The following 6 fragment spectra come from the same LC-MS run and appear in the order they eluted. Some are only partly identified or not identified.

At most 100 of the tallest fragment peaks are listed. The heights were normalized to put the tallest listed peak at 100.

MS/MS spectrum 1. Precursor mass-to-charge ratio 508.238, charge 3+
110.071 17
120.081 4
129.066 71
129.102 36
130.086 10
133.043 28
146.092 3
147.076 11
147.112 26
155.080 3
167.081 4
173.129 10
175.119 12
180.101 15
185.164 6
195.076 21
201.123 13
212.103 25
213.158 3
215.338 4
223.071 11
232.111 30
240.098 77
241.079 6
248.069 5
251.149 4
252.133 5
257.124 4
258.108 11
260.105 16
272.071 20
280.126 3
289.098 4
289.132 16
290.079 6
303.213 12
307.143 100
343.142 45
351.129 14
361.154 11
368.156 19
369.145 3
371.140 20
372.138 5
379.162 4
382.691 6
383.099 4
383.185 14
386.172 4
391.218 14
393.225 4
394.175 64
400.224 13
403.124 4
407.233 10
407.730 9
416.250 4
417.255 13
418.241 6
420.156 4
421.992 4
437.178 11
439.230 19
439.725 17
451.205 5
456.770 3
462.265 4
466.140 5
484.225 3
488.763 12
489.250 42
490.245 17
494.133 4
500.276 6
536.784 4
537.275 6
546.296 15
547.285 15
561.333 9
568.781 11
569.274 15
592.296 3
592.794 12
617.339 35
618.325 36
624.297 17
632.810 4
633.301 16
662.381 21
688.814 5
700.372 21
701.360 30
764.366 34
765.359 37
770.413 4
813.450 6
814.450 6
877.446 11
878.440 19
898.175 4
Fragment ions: 147.11 is y1 +K | 303.21 is y2 +R | 418.24 is y3 +N(deam) | 547.29 is y4 +E | 618.33 is y5 +A | 765.36 is y6 +M(ox) | 383.19 is y6^2 | 878.44 is y7 +I | 439.73 is y7^2 | 489.25 is y8^2 +V | 569.27 is y9^2 +C(cam) | 633.30 is y10^2 +Q | 258.11 is b2 +EQ | 386.17 is b3 +Q | 688.81 is b11^2 | 129.10 is y1-H2O | 130.09 is y1-NH3 | 701.36 is y6-CH4SO | 537.28 is y9-CH4SO^2 | 624.30 is y10-H2O^2 | 240.10 is b2-H2O | 241.08 is b2-NH3 | 368.16 is b3-H2O | 369.15 is b3-NH3 | 133.04 is immonium C(cam)
Leading candidate: EQQC(cam)VIM(ox)AEN(deam)RK, high, 95%
Monoisotopic mass: 1521.6916 Da
Bond coverage: 10 of 11

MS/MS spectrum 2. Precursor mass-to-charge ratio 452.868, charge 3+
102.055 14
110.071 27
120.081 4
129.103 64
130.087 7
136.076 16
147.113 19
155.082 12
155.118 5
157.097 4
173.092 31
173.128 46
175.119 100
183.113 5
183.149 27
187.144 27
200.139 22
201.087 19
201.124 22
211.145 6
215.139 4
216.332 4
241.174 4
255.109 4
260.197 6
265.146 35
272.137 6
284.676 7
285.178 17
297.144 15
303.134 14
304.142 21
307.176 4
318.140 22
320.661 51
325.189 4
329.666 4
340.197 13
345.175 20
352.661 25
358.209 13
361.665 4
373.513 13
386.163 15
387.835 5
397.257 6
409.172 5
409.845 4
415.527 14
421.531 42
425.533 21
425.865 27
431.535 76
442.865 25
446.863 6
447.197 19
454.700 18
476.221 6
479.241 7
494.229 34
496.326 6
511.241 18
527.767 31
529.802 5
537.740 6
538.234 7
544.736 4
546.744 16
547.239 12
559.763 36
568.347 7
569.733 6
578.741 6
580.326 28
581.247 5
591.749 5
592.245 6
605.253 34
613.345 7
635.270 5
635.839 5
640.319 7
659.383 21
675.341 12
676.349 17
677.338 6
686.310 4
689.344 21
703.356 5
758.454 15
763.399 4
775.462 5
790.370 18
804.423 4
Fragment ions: no ion series assigned
Leading candidate: not identified

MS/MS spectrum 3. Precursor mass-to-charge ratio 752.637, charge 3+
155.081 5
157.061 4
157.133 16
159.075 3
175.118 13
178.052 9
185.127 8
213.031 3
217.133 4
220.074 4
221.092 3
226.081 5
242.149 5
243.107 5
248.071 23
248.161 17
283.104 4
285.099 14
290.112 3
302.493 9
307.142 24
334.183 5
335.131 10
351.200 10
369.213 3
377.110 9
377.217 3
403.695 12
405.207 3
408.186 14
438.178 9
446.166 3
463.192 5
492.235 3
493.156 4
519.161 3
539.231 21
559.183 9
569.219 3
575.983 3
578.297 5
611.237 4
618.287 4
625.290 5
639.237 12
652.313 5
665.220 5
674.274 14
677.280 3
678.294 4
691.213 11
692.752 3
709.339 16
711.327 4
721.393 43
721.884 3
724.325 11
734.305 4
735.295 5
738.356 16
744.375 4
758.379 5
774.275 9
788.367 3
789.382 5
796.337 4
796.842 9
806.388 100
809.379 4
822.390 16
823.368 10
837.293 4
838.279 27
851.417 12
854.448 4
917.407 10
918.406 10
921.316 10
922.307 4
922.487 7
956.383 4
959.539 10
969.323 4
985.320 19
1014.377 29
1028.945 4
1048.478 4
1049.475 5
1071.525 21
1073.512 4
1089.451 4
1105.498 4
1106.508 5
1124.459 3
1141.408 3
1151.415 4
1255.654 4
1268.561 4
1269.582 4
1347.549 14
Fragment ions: 248.16 is y2 +TK | 408.19 is y3 +C(cam) | 559.18 is y4 +C(triox) | 1014.38 is y9 | 1151.42 is y10 +H | 1347.55 is y12 +PV | 674.27 is y12^2 | 796.34 is y14^2 +PF | 248.07 is b2 +SC(cam) | 377.11 is b3 +E | 665.22 is b6 +SNS | 220.07 is a2
Leading candidate: SC(cam)ESNSPFPVHPGTAEC(triox)C(cam)TK, very low, 35%

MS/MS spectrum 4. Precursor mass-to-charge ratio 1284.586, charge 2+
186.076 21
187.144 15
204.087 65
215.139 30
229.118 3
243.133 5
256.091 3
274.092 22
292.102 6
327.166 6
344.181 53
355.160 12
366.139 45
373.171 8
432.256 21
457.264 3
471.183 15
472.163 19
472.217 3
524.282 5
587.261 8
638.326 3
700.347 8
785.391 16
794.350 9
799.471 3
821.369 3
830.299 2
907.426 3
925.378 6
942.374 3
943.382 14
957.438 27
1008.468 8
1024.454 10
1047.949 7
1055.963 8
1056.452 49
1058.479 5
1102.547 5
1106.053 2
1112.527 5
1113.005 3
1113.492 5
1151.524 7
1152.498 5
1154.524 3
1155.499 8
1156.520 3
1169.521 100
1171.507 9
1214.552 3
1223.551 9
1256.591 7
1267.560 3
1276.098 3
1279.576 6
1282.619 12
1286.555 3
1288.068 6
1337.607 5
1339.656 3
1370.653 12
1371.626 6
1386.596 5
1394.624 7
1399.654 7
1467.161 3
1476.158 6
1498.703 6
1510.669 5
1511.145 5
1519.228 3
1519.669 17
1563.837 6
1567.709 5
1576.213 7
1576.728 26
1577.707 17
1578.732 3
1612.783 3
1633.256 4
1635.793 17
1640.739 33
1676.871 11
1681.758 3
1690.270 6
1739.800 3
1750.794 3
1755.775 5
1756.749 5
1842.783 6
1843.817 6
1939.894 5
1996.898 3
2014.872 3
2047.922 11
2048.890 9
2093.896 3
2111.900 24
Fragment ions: 524.28 is y4 | 638.33 is y5 +N | 785.39 is y6 +F | 957.44 is y8 +GD | 1169.52 is y10 +PD | 1282.62 is y11 +I | 1640.74 is y14 +PNM(ox) | 1755.78 is y15 +D | 1842.78 is y16 +S | 2014.87 is y18 +GN(deam) | 2111.90 is y19 +P | 1056.45 is y19^2 | 1113.01 is y20^2 +I | 215.14 is b2 +TL | 344.18 is b3 +E | 457.26 is b4 +I | 1286.56 is b12 | 1399.65 is b13 +I | 1151.52 is y10-H2O | 1152.50 is y10-NH3 | 2093.90 is y19-H2O | 1024.45 is y19-CH4SO^2 | 1047.95 is y19-NH3^2 | 1008.47 is b10-NH3 | 187.14 is a2
Leading candidate: TLEIPGN(deam)SDPNM(ox)IPDGDFNSYVR, high, 90%; alternatively TLEIPGN(deam)SDP(ox)NMIPDGDFNSYVR, very low, 5%
The fragments leave the site open.
Monoisotopic mass: 2567.1486 Da
Bond coverage: 13 of 22

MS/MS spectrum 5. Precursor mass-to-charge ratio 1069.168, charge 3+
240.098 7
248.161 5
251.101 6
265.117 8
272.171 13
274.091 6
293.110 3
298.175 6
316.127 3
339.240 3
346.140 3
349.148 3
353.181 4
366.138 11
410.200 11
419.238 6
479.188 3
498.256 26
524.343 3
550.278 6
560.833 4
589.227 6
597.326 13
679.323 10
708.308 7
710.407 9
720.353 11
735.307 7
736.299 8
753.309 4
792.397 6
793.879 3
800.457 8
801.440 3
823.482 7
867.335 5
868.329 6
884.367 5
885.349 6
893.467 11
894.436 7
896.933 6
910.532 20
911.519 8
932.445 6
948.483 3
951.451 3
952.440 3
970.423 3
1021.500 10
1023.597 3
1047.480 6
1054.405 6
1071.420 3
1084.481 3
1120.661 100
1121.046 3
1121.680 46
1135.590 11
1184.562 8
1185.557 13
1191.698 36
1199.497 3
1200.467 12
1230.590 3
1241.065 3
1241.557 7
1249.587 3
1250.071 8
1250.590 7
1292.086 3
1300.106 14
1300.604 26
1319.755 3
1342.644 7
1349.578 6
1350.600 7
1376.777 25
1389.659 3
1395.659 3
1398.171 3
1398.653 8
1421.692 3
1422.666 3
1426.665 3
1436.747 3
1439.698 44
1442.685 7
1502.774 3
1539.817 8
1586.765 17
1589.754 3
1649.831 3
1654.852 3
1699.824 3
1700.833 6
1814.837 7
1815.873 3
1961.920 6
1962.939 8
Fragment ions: 248.16 is y2 +TK | 498.26 is y4 +SY | 597.33 is y5 +V | 710.41 is y6 +L | 823.48 is y7 +L | 910.53 is y8 +S | 1023.60 is y9 +L | 1120.66 is y10 +P | 560.83 is y10^2 | 1191.70 is y11 +A | 1319.76 is y12 +Q | 1376.78 is y13 +G | 293.11 is b2 +EY | 885.35 is b7 | 1071.42 is b8 +W | 1200.47 is b9 +E | 346.14 is b3-H2O | 589.23 is b5-H2O | 736.30 is b6-H2O | 867.34 is b7-H2O | 868.33 is b7-NH3 | 1054.41 is b8-NH3 | 265.12 is a2 | 298.18 is PLS internal | 349.15 is YAN internal | 524.34 is PLSLL internal
Leading candidate: EYANQ(deam)FMWEYSTNYGQAPLSLLVSYTK picked at isotope +1, low, 55%; alternatively EYANQFMWEYSTN(deam)YGQAPLSLLVSYTK picked at isotope +1, very low, 10%; alternatively EYANQ(deam)FMWEYSTN(deam)YGQAPLSLLVSYTK, very low, 10%; alternatively EYAN(deam)QFMWEYSTN(deam)YGQAPLSLLVSYTK, very low, 5%
From protein: Vitamin D-binding protein (GC, P02774)
Position in protein: 154-180

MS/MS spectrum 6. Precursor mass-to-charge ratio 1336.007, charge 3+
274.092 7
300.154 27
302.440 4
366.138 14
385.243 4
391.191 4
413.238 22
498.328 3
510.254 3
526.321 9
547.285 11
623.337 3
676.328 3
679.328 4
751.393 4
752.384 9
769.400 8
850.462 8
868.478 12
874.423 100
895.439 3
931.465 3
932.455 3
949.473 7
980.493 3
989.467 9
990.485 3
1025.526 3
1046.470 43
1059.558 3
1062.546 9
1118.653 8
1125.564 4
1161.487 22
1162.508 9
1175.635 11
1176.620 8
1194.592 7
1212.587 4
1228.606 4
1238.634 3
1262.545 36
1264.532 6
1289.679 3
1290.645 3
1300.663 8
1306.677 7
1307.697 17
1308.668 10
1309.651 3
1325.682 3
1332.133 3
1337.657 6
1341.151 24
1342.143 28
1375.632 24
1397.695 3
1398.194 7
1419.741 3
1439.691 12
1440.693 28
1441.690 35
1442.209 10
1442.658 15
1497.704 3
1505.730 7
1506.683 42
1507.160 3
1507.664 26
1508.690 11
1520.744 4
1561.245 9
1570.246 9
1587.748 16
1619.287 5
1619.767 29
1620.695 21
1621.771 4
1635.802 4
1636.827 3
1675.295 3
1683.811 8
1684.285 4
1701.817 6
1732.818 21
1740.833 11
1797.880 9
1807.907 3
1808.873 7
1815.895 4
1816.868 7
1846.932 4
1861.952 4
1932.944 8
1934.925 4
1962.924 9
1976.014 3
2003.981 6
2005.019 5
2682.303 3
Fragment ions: 391.19 is y3 +TDR | 547.29 is y5 +GV | 676.33 is y6 +E | 874.42 is y8 +PT | 989.47 is y9 +D | 1046.47 is y10 +G | 1161.49 is y11 +D | 1262.55 is y12 +T | 1375.63 is y13 +L | 1506.68 is y14 +M | 1619.77 is y15 +I | 1732.82 is y16 +L | 1932.94 is y18 +SI | 2003.98 is y19 +A | 1341.15 is y25^2 | 1397.70 is y26^2 +L | 1505.73 is y28^2 +ES | 1619.29 is y30^2 +VQ | 1683.81 is y31^2 +Q(deam) | 1740.83 is y32^2 +N | 300.15 is b3 +GIE | 413.24 is b4 +I | 526.32 is b5 +L | 769.40 is b7 +NQ(deam) | 868.48 is b8 +V | 1125.56 is b10 +QE | 1212.59 is b11 +S | 1325.68 is b12 +L | 1332.13 is y25-H2O^2 | 1561.25 is y29-NH3^2 | 1675.30 is y31-NH3^2 | 623.34 is b6-NH3 | 751.39 is b7-H2O | 752.38 is b7-NH3 | 850.46 is b8-H2O | 1194.59 is b11-H2O | 1307.70 is b12-H2O | 1308.67 is b12-NH3 | 385.24 is a4 | 498.33 is a5 | 1398.19 is y26^2 isotope
Leading candidate: GIEILNQ(deam)VQESLPELSNHASILIMLTDGDPTEGVTDR, high, 95%
Monoisotopic mass: 4004.9889 Da
Bond coverage: 24 of 36
From protein: Inter-alpha-trypsin inhibitor heavy chain H1 (ITIH1, P19827)
Position in protein: 377-413

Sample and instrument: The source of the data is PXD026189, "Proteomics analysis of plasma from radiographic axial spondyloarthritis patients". The sample was prepared from Homo sapiens. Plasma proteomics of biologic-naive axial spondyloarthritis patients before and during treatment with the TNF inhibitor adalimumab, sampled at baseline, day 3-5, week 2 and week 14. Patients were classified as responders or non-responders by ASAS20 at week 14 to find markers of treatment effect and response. Conditions of this sample: material: depleted plasma; treatment: adalimumab; clinical group: axial spondyloarthritis, non-responder. Cleavage enzyme: trypsin. The spectra were recorded on Q Exactive HF.